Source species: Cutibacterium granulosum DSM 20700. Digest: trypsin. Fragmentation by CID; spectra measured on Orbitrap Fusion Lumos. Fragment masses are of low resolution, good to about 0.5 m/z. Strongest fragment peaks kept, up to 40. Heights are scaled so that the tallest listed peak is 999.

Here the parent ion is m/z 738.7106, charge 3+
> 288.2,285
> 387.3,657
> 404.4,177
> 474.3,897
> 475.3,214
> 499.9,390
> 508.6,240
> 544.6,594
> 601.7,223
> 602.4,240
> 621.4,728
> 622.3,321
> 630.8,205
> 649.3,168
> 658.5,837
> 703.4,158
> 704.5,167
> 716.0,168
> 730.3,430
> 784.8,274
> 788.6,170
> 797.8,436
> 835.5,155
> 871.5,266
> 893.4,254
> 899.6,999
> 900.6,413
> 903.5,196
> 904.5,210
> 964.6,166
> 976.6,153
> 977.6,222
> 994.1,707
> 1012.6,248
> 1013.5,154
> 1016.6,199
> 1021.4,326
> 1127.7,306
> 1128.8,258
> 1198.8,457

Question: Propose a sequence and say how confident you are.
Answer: SFRPAADGTIADIDYFSVIR
P(correct): 0.99

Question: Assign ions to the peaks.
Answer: 288.2 y(2) | 387.3 y(3) | 474.3 y(4) | 621.4 y(5) | 899.6 y(7) | 1012.6 y(8) | 1127.7 y(9) | 1198.8 y(10) | 903.5 b(9) | 1016.6 b(10) | 544.6 b(11)++ | 601.7 b(12)++ | 658.5 b(13)++ | 716.0 b(14)++ | 797.8 b(15)++ | 499.9 b(10)-H2O++ | 649.3 b(13)-H2O++ | 788.6 b(15)-H2O++ | 475.3 y(4) 13C | 622.3 y(5) 13C | 900.6 y(7) 13C | 1013.5 y(8) 13C | 1128.8 y(9) 13C

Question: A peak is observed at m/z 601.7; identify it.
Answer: m/z 601.7 corresponds to b(12)++, i.e. the first 12 residues (SFRPAADGTIAD), charge 2+.

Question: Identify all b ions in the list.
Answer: b9, b10, b11, b12, b13, b14 and b15.

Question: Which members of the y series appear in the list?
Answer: y2, y3, y4, y5, y7, y8, y9 and y10.

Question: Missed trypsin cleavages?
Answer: No missed cleavages.